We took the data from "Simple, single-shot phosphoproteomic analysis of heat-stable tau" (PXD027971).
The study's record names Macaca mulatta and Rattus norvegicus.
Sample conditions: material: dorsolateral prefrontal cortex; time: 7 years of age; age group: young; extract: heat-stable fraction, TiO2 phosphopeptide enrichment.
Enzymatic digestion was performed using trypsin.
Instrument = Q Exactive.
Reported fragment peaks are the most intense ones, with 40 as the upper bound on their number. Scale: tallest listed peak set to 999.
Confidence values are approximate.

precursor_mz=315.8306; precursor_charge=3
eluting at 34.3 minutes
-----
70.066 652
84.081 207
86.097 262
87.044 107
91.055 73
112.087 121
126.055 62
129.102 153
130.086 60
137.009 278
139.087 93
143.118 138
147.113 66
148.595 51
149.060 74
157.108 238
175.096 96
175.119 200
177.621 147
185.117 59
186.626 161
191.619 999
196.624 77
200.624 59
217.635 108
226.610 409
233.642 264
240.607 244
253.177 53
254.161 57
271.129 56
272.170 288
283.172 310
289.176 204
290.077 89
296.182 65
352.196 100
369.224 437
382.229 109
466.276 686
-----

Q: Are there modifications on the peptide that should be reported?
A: Yes, as follows: phosphorylation on S3.

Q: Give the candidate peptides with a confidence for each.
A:
#1 RRS[Phospho]PPPR	very strong, 99%

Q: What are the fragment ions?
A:
y1 175.119
y2 272.170
y3 369.224
y3++ 185.117
y4 466.276
y4++ 233.642
b2++ 157.108
b3++ 240.607
y2-H2O 254.161
y3-NH3 352.196
b2-NH3 296.182
b2-NH3++ 148.595
b3-H3PO4 382.229
b3-H3PO4++ 191.619
parent-H3PO4+++ 283.172
immonium P 70.066
immonium R-NH3 112.087

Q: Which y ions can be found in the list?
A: y1, y2, y3 and y4.